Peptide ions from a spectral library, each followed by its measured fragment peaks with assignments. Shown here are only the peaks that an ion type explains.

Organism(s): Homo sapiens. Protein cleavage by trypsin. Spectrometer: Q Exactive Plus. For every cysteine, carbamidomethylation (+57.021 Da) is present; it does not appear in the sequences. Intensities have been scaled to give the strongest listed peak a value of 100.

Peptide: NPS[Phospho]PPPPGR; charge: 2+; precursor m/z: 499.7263
[
689.373/8 = y7-H3PO4+
620.350/100 = y6+
523.299/50 = y5+
426.245/60 = y4+
379.101/7 = b3+
345.189/20 = y7-H3PO4++
329.192/8 = y3+
310.679/49 = y6++
281.124/23 = b3-H3PO4+
262.152/22 = y5++
213.626/5 = y4++
212.104/11 = b2+
195.076/22 = b2-NH3+
184.108/3 = a2+
175.119/9 = y1+
]
Confidence: high, 99%

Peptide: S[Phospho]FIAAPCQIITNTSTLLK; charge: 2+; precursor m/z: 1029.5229
[
1488.801/100 = y13+
1103.663/18 = y10+
990.583/39 = y9+
877.495/44 = y8+
744.902/34 = y13++
561.355/6 = y5+
499.232/26 = internal-PCQI
472.253/32 = b5-H3PO4+
428.157/72 = b3+
401.216/52 = b4-H3PO4+
386.148/38 = internal-PCQ
330.181/67 = b3-H3PO4+
315.072/7 = b2+
289.094/5 = internal-CQ
287.078/7 = a2+
260.195/10 = y2+
258.090/10 = internal-PC
217.097/5 = b2-H3PO4+
147.112/23 = y1+
130.084/6 = y1-NH3+
129.101/20 = y1-H2O+
120.080/24 = imm(F)
]
Confidence: high, 99%

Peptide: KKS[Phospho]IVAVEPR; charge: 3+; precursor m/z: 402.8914
[
571.318/61 = y5+
500.284/27 = y4+
401.214/22 = y3+
383.201/10 = y3-H2O+
272.171/100 = y2+
257.196/4 = b2+
255.145/17 = y2-NH3+
175.119/42 = y1+
129.102/31 = b2++
]
Confidence: high, 99%

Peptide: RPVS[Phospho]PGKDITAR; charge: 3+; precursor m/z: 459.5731
[
760.424/17 = y7+
703.403/11 = y6+
575.315/100 = y5+
429.248/15 = y8++
426.912/53 = precursor-H3PO4+++
422.251/38 = b4-H3PO4+
410.227/56 = b8-H3PO4++
352.205/5 = y6++
347.205/22 = y3+
335.216/4 = b3-H2O+
254.160/20 = b2+
246.156/15 = y2+
186.123/3 = internal-GK
175.118/26 = y1+
158.092/8 = y1-NH3+
155.082/2 = internal-PG
]
Confidence: high, 99%

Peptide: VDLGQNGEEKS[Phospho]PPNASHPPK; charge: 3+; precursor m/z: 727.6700
[
1013.517/43 = y10-H3PO4+
992.478/18 = y19-H3PO4++
944.493/63 = y9+
934.964/17 = y18-H3PO4++
878.421/29 = y17-H3PO4++
847.437/22 = y8+
785.878/19 = y15-H3PO4++
750.391/13 = y7+
604.284/18 = internal-PPNASH
507.262/28 = y10-H3PO4++
472.750/32 = y9++
430.157/6 = internal-NGEE
424.224/6 = y8++
341.217/100 = y3+
328.185/5 = b3+
323.207/14 = y3-H2O+
309.154/2 = internal-PPN
286.139/2 = internal-DLG
258.144/2 = internal-EK
244.165/21 = y2+
240.134/7 = internal-EK-H2O
229.118/5 = internal-DL
226.154/6 = y2-H2O+
215.102/29 = b2+
201.123/10 = internal-DL-CO
195.112/2 = internal-PP
187.107/16 = a2+
147.112/5 = y1+
129.102/15 = y1-H2O+
]
Confidence: high, 99%